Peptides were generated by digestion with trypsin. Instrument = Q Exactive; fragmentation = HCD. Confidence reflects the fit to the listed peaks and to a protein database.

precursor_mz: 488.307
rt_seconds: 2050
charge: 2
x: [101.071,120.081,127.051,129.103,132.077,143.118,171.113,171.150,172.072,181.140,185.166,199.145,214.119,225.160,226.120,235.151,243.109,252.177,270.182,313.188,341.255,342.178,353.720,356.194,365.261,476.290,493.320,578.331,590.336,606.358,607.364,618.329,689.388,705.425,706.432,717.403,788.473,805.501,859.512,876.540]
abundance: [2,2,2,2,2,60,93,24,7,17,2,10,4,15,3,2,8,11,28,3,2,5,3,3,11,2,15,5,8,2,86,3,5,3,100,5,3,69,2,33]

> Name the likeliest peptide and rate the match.
1) VAVVNQIAR[+6.0201] - 99%

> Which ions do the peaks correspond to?
101.071: Q immonium | 143.118: a2 | 171.113: b2 | 171.150: internal VV-CO | 181.140: y1 | 199.145: internal VV | 214.119: internal VN | 235.151: y2-NH3 | 243.109: internal NQ | 252.177: y2 | 270.182: b3 | 313.188: internal VVN | 342.178: internal VNQ | 353.720: y6++ | 356.194: internal NQI | 365.261: y3 | 476.290: y4-NH3 | 493.320: y4 | 590.336: y5-NH3 | 607.364: y5 | 706.432: y6 | 788.473: y7-NH3 | 805.501: y7 | 859.512: y8-NH3 | 876.540: y8